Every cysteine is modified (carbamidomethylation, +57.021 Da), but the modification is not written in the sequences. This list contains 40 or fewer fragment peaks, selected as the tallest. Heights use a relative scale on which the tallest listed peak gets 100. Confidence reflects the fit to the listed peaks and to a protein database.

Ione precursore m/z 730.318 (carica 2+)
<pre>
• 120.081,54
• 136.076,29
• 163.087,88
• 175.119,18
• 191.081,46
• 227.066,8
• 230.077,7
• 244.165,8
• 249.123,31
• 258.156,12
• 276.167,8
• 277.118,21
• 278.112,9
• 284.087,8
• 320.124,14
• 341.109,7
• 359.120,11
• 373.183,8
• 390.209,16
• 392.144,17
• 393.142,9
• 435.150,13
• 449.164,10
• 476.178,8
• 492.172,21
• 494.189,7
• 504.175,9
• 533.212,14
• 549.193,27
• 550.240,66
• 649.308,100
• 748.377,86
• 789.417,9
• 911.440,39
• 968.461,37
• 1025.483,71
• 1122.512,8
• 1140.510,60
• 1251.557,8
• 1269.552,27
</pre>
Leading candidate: [+43.0058]-FEDGGYVVCNTR
ID confidence: 99%
Could also be: -
PTMs: carbamylation on the N-terminus; Chemical formula: C61H90N18O22S; Theoretical neutral mass: 1458.6198 Da; Neutral mass: 1458.621 Da
What each peak is:
<pre>
• 120.081,54 = immonium F
• 136.076,29 = immonium Y
• 163.087,88 = a1
• 175.119,18 = y1
• 191.081,46 = b1
• 227.066,8 = ?
• 230.077,7 = internal-DGG
• 244.165,8 = ?
• 249.123,31 = ?
• 258.156,12 = y2-H2O
• 276.167,8 = y2
• 277.118,21 = ?
• 278.112,9 = internal-GGY
• 284.087,8 = ?
• 320.124,14 = b2
• 341.109,7 = ?
• 359.120,11 = internal-EDGG
• 373.183,8 = y3-NH3
• 390.209,16 = y3
• 392.144,17 = ?
• 393.142,9 = internal-DGGY
• 435.150,13 = b3
• 449.164,10 = ?
• 476.178,8 = ?
• 492.172,21 = b4
• 494.189,7 = ?
• 504.175,9 = ?
• 533.212,14 = y4-NH3
• 549.193,27 = b5
• 550.240,66 = y4
• 649.308,100 = y5
• 748.377,86 = y6
• 789.417,9 = ?
• 911.440,39 = y7
• 968.461,37 = y8
• 1025.483,71 = y9
• 1122.512,8 = ?
• 1140.510,60 = y10
• 1251.557,8 = ?
• 1269.552,27 = y11
</pre>

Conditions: Source species: Homo sapiens. Conditions of this sample: clinical group: histologically normal; time: adult; material: monocytes; extract: basic reversed-phase peptide fractionation; method: basic reversed-phase fractionation, LTQ Orbitrap Elite; fraction: 21. Proteins were subjected to digestion with trypsin. These are HCD spectra.